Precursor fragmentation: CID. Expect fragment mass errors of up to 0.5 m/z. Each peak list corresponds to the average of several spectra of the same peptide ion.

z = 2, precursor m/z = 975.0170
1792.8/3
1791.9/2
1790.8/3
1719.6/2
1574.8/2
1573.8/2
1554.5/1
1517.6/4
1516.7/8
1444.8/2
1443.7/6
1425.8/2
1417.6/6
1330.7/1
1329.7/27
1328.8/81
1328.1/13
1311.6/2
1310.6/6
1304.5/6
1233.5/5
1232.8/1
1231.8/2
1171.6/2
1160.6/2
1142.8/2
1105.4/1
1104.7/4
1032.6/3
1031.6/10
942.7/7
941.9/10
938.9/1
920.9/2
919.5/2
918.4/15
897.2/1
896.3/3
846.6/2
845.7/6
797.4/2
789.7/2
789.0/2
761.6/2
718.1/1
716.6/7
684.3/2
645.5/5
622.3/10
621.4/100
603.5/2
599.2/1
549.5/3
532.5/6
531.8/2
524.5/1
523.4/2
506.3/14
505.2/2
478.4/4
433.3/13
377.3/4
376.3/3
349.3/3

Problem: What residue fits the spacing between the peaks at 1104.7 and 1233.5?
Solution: The residue matching the gap of 128.8 is glutamate (E), residue mass 129.0.

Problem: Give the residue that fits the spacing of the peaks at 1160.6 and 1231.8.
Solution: Measured gap 71.2 versus residue mass 71.0: a match to alanine (A).

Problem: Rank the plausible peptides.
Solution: (+229.16)-FEDPAEGEEALVGK(+229.16) (99%)

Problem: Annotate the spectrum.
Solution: 376.3 is y1 | 433.3 is y2 | 532.5 is y3 | 645.5 is y4 | 716.6 is y5 | 845.7 is y6 | 1031.6 is y8 | 1160.6 is y9 | 1231.8 is y10 | 1328.8 is y11 | 1443.7 is y12 | 377.3 is b1 | 506.3 is b2 | 621.4 is b3 | 918.4 is b6 | 1104.7 is b8 | 1233.5 is b9 | 1304.5 is b10 | 1417.6 is b11 | 1516.7 is b12 | 1573.8 is b13 | 1142.8 is y9-H2O | 1310.6 is y11-H2O | 349.3 is a1 | 478.4 is a2 | 622.3 is b3 13C | 846.6 is y6 13C | 919.5 is b6 13C | 1032.6 is y8 13C | 1232.8 is y10 13C | 1329.7 is y11 13C | 1444.8 is y12 13C | 1517.6 is b12 13C | 1574.8 is b13 13C

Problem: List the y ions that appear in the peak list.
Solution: y1, y2, y3, y4, y5, y6, y8, y9, y10, y11 and y12.

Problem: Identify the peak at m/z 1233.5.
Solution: m/z 1233.5 is b9: the first 9 residues (FEDPAEGEE), charge 1+.